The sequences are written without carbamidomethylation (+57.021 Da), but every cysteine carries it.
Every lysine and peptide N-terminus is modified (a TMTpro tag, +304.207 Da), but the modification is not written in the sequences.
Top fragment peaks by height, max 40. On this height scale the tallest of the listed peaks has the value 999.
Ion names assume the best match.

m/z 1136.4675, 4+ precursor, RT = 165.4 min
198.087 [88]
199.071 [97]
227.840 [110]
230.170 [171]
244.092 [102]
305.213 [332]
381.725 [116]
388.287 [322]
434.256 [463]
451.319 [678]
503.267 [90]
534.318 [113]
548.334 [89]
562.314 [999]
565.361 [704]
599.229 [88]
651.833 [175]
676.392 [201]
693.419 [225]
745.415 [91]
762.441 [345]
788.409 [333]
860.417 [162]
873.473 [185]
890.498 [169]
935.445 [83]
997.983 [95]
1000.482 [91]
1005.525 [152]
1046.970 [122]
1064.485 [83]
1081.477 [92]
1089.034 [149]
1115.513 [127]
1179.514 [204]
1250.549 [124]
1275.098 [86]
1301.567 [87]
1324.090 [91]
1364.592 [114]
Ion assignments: 244.092: internal NE, 305.213: cleaved tag, 381.725: y4-H3PO4^2, 434.256: b1, 451.319: y1, 503.267: y6-H3PO4^2, 534.318: a2, 548.334: y2-NH3, 562.314: b2, 565.361: y2, 676.392: y3-NH3, 693.419: y3, 762.441: y4-H3PO4, 788.409: b4, 860.417: y4, 890.498: y5-H3PO4, 935.445: b5, 997.983: b12-H3PO4^2, 1000.482: b6-CH4SO, 1005.525: y6-H3PO4, 1046.970: b12^2, 1064.485: b6, 1081.477: b13-H3PO4^2, 1115.513: b7-CH4SO, 1179.514: b7, 1250.549: b8, 1301.567: y8-H3PO4, 1324.090: b17-H3PO4^2, 1364.592: b9
Peptide: EQPEM(+15.99)EDANS(+79.97)EKS(+79.97)INEENGEVS(+79.97)EDQS(+79.97)QNK [95%]
Formula: C153[13C]21H283N41[15N]6O83P4S
Calculated monoisotopic mass: 4541.8567 Da
Backbone bonds with an ion: 13 of 28
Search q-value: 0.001
From protein: Serine/threonine-protein kinase PRP4 homolog (PRP4K, Q13523)
Position in protein: 11-39
Protein's organism: Homo sapiens

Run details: Sample: Homo sapiens. The sample: method: TMTpro 18-plex, Orbitrap HCD MS2. Proteins were proteolysed with trypsin. Method used for fragmentation: HCD.